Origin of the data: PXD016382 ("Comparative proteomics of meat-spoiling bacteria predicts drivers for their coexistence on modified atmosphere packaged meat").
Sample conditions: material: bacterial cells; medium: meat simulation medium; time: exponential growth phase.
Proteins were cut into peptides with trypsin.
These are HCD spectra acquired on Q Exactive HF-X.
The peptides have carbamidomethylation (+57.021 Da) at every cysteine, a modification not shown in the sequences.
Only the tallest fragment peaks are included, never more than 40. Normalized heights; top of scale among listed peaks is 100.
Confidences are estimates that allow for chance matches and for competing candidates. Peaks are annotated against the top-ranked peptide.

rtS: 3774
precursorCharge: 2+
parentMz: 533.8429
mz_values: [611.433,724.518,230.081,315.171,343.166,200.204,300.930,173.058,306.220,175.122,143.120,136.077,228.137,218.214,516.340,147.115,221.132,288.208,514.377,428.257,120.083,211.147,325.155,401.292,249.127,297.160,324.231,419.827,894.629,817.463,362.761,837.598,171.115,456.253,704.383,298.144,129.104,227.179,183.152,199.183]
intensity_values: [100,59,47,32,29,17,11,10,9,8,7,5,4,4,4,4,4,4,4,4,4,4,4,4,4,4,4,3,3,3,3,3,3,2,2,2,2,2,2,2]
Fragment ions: 611.433: y5 | 724.518: y6 | 230.081: b3 | 315.171: a4 | 343.166: b4 | 173.058: b2 | 306.220: y5++ | 175.122: y1 | 143.120: internal-GI-CO | 228.137: internal-GGI | 288.208: y2 | 514.377: y4 | 428.257: a5 | 211.147: internal-LP | 325.155: b4-H2O | 401.292: y3 | 324.231: internal-ILP | 894.629: y8 | 362.761: y6++ | 837.598: y7 | 171.115: internal-GI | 456.253: b5 | 227.179: internal-IL | 183.152: internal-LP-CO | 199.183: internal-IL-CO
Sequence: N(+0.98)GGILPLILR [confident]
Monoisotopic mass: 1065.6546 Da; Error: +15.6 ppm; Matched intensity: 83%; Backbone bonds with an ion: 8 of 9; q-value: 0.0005; Observed mass: 1065.671 Da; Order taken from the database: N1-G2